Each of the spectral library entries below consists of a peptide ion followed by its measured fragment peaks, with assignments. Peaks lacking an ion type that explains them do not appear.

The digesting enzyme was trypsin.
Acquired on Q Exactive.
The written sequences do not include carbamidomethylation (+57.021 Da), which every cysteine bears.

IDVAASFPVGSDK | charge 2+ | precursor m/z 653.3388
-----
120.082,"208" F immonium
129.103,"648" y1-H2O+
147.114,"172" y1+
201.124,"174" a2+
229.120,"917" b2+
286.141,"174" int DVA
328.188,"220" b3+
406.196,"206" y4+
602.320,"956" y6+
749.384,"504" y7+
836.420,"935" y8+
907.460,"999" y9+
978.485,"557" y10+
-----
ID confidence: firm

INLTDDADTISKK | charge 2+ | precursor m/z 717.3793
-----
129.103,"195" y1-H2O+
200.140,"250" a2+
211.109,"75" b2-NH3+
228.135,"999" b2+
341.221,"149" b3+
362.242,"143" y3+
576.371,"144" y5+
603.816,"230" y11++
660.836,"82" y12++
762.435,"62" y7+
877.461,"174" y8+
992.495,"319" y9+
1093.543,"640" y10+
1206.641,"387" y11+
-----
ID confidence: firm

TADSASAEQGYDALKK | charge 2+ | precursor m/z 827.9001
-----
129.102,"331" y1-H2O+
130.087,"62" y1-NH3+
145.098,"297" a2+
147.113,"316" y1+
173.093,"391" b2+
270.109,"84" b3-H2O+
275.209,"299" y2+
288.121,"344" b3+
357.142,"73" b4-H2O+
375.152,"135" b4+
428.181,"122" b5-H2O+
446.191,"101" b5+
459.331,"300" y4+
574.366,"75" y5+
605.314,"92" y11++
684.350,"287" y13++
741.861,"336" y14++
777.372,"82" y15++
794.450,"455" y7+
818.902,"349" p-H2O++
905.477,"116" y8-NH3+
922.508,"265" y8+
1051.549,"343" y9+
1122.586,"405" y10+
1209.618,"999" y11+
1280.655,"362" y12+
1367.678,"147" y13+
1482.719,"140" y14+
-----
ID confidence: firm

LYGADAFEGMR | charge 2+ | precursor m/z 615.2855
-----
86.097,"523" L/I immonium
102.056,"18" E immonium
120.082,"52" F immonium
129.066,"14" int GA
136.076,"749" Y immonium
175.120,"124" y1+
221.093,"75" int YG
244.095,"16" int GAD
249.161,"723" a2+
277.156,"165" b2+
292.130,"21" int YGA
315.133,"16" int GADA
334.142,"13" int DAF
334.178,"109" b3+
363.183,"103" y3+
407.156,"36" int YGAD
492.225,"71" y4+
558.747,"20" y10++
639.296,"133" y5+
710.332,"258" y6+
825.360,"259" y7+
896.403,"103" y8+
953.419,"999" y9+
1116.482,"175" y10+
-----
ID confidence: firm

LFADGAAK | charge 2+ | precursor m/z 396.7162
-----
84.082,"102" K-NH3 immonium
86.097,"999" L/I immonium
120.082,"489" F immonium
129.103,"115" y1-H2O+
130.087,"42" y1-NH3+
147.114,"104" y1+
218.151,"104" y2+
233.166,"339" a2+
244.094,"50" int ADG
261.161,"67" b2+
315.132,"69" int ADGA
346.211,"137" y4+
461.237,"71" y5+
532.276,"305" y6+
679.345,"136" y7+
-----
ID confidence: firm

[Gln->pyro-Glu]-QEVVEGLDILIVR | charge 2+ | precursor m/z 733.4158
-----
101.072,"48" Q immonium
102.056,"51" E immonium
112.088,"27" R-NH3 immonium
143.119,"31" int GL-CO
171.113,"46" int GL
175.120,"355" y1+
201.125,"157" int EV-CO
229.119,"243" int EV
274.188,"156" y2+
286.140,"118" int VEG
312.156,"222" a3+
340.152,"567" b3+
387.273,"217" y3+
411.227,"192" a4+
415.185,"88" int EGLD
439.222,"273" b4+
500.356,"148" y4+
568.261,"94" b5+
613.441,"206" y5+
625.283,"40" b6+
728.467,"311" y6+
841.542,"104" y7+
898.577,"999" y8+
1009.599,"120" y9-H2O+
1027.621,"709" y9+
-----
ID confidence: firm